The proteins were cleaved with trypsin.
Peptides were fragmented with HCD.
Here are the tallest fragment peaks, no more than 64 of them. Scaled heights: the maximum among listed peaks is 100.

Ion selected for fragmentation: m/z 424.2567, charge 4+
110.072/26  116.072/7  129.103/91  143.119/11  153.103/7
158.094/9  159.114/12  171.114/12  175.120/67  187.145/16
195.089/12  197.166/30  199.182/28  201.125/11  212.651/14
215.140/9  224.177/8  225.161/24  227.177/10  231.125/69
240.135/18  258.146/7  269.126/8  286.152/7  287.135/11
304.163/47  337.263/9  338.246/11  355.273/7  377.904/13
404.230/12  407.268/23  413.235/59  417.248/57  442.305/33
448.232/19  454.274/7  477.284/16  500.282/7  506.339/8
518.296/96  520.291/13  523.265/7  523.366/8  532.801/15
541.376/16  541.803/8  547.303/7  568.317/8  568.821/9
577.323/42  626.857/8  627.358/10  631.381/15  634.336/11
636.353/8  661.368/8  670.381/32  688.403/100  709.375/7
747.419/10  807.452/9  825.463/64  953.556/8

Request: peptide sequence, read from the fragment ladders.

For precursor m/z 424.2567 and charge 4+: neutral mass 1692.998 Da.

Start at 19.018 (water plus a proton) and follow the y series from the C-terminus:
y1 175.120: +156.102 = R
y2 304.163: +129.043 = E
y3 417.248: +113.085 = L/I
y4 518.296: +101.048 = T
y5 631.381: +113.085 = L/I
y6 688.403: +57.022 = G
y7 825.463: +137.060 = H
y8 953.556: +128.093 = K
Intact peptide (MH+) less the final y ion: 740.45 = a gap, not read here

b ladder (N-terminus first), start = proton (1.007):
b? 355.273: +354.266 = a gap, not read here
b? 442.305: +87.032 = S
b? 541.376: +99.071 = V

b 541.376 plus y 953.556 differs from the neutral mass plus two protons by 200.08 = a gap, perhaps A + E

The steps fix (354.266 Da)SV(200.08 Da)KHGLTLER, where a mass stands for residues that they leave open. L = Leu or Ile.

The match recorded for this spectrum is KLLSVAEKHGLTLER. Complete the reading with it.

KLL weighs 354.263, for the gap of 354.266.
AE weighs 200.080, for the gap of 200.08.
Total: 1692.989 Da calculated, 1692.998 Da from the precursor.

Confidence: 99%
Interpreted peaks: 175.120 -> y1, 304.163 -> y2, 417.248 -> y3, 518.296 -> y4, 631.381 -> y5, 688.403 -> y6, 825.463 -> y7, 413.235 -> y7++, 953.556 -> y8, 477.284 -> y8++, 541.803 -> y9++, 577.323 -> y10++, 626.857 -> y11++, 355.273 -> b3, 442.305 -> b4, 541.376 -> b5, 158.094 -> y1-NH3, 286.152 -> y2-H2O, 287.135 -> y2-NH3, 500.282 -> y4-H2O, 807.452 -> y7-H2O, 404.230 -> y7-H2O++, 532.801 -> y9-H2O++, 568.317 -> y10-H2O++, 661.368 -> y12-H2O++, 224.177 -> b2-H2O, 225.161 -> b2-NH3, 337.263 -> b3-H2O, 338.246 -> b3-NH3, 212.651 -> b4-H2O++, 523.366 -> b5-H2O, 143.119 -> internal VA-CO, 171.114 -> internal VA, 187.145 -> internal LT-CO, 195.089 -> internal HG, 199.182 -> internal LL-CO, 201.125 -> internal LS, 215.140 -> internal LT, 227.177 -> internal LL, 240.135 -> internal EK-H2O, 258.146 -> internal EK, 110.072 -> imm(H), 568.821 -> y10-H2O++ iso1, 627.358 -> y11++ iso1